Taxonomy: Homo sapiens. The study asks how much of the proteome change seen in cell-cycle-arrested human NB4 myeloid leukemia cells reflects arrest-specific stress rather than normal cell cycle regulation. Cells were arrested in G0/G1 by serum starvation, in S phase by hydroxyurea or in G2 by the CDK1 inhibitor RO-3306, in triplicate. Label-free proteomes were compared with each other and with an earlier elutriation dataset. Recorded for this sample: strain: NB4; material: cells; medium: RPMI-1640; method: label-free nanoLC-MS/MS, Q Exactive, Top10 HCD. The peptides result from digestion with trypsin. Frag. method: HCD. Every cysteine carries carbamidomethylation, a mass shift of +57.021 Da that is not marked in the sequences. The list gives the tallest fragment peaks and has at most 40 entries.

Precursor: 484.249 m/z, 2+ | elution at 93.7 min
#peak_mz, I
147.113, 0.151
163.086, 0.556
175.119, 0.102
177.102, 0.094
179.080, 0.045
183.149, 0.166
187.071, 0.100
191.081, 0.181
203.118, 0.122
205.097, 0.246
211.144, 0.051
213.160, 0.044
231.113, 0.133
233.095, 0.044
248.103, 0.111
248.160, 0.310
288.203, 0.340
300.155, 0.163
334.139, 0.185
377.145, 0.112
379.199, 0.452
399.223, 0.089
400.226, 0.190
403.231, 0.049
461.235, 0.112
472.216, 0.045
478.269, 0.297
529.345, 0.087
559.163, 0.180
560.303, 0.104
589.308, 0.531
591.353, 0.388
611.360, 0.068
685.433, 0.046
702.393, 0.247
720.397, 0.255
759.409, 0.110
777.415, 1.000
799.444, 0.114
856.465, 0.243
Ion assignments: 777.415: y7, 163.086: a1, 379.199: y3, 591.353: y5, 248.160: y2, 478.269: y4, 720.397: y6, 702.393: y6-H2O, 191.081: b1, 300.155: GEL internal, 147.113: y1, 377.145: b3, 248.103: b2, 759.409: y7-H2O, 187.071: GE internal, 399.223: GELV internal, 472.216: b4-H2O, 213.160: LV internal, 233.095: MT internal
Possible peptides:
* (carb)-FGELVMTK	very high, 99%
Modifications: carbamylation on the N-terminus
Elemental formula: C43H70N10O13S
Calculated monoisotopic mass: 966.4845 Da
Bonds covered: 7 of 7
Protein's organism: Homo sapiens